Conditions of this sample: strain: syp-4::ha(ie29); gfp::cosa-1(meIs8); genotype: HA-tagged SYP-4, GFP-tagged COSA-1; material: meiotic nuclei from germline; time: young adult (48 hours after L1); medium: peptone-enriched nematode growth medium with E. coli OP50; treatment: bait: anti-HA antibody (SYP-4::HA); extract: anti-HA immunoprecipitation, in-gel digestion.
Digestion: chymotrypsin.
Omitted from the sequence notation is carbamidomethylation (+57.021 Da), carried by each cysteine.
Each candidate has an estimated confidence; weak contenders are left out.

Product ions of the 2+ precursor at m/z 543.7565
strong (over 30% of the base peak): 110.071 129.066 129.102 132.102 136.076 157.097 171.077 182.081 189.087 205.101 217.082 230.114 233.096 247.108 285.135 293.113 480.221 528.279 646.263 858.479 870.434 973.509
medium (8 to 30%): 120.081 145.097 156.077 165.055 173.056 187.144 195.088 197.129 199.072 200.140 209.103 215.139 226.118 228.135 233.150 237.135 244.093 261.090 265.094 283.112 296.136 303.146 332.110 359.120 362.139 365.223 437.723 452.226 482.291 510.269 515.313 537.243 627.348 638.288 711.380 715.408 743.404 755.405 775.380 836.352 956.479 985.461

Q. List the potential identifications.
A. TDDGAVHGTTL (99%)

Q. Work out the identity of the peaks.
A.
- 110.071: Imm-H
- 132.102: y1
- 189.087: a2
- 199.072: b2-H2O
- 215.139: y2-H2O
- 217.082: b2
- 228.135: int GAV
- 233.150: y2
- 244.093: int DGA
- 296.136: int HGT
- 332.110: b3
- 359.120: int DDGA
- 510.269: y5-H2O
- 528.279: y5
- 627.348: y6
- 755.405: y8
- 836.352: b9-H2O
- 870.434: y9
- 985.461: y10